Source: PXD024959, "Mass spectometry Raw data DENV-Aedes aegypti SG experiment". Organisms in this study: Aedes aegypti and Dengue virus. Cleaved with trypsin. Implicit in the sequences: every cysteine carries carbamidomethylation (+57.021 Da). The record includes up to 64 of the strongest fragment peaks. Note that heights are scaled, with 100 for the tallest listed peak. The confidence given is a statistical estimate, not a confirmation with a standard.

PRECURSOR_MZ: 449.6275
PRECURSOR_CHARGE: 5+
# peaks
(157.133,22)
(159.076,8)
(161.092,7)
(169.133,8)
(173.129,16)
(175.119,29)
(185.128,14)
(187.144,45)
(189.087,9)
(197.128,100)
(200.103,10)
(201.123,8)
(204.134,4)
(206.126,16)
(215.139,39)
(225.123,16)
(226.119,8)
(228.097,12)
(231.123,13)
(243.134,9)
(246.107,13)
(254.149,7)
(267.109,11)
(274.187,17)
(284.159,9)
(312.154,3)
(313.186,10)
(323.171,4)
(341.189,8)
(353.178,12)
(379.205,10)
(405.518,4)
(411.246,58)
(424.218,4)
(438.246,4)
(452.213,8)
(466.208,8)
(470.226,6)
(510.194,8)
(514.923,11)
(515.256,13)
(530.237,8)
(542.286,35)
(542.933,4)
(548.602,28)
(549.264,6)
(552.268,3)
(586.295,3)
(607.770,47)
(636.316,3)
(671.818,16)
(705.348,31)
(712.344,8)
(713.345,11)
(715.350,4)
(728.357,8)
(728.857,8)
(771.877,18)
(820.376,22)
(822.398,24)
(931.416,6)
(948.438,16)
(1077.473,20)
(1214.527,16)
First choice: ELSGTLTSIKHEQDYMHVR - 0.99
Modified residues: none
Formula: C96H154N28O32S
Cleavages seen: 15 of 18
Protein's organism: Aedes aegypti
Measured neutral mass: 2243.101 Da
Residues the ladder does not order: E1-L2, S3-T5
Fragment assignments: 159.076 int GT, 161.092 int TS-CO, 173.129 int LS-CO, 175.119 y1, 189.087 int TS, 201.123 int LS, 206.126 y3++, 215.139 a2, 225.123 b2-H2O, 228.097 int SGT-H2O, 243.134 b2, 246.107 int SGT, 267.109 int HE, 274.187 y2, 312.154 b3-H2O, 353.178 y5++, 405.518 y9+++, 411.246 y3, 466.208 y7-NH3++, 470.226 b5-H2O, 510.194 int HEQD, 514.923 y12+++, 515.256 y12+++ iso1, 530.237 y8-H2O++, 542.286 y4, 548.602 y13+++, 586.295 y14+++, 607.770 y9++, 671.818 y10++, 705.348 y5, 728.357 y11++, 728.857 y11++ iso1, 771.877 y12++, 820.376 y6, 822.398 y13++, 931.416 y7-NH3, 948.438 y7, 1077.473 y8, 1214.527 y9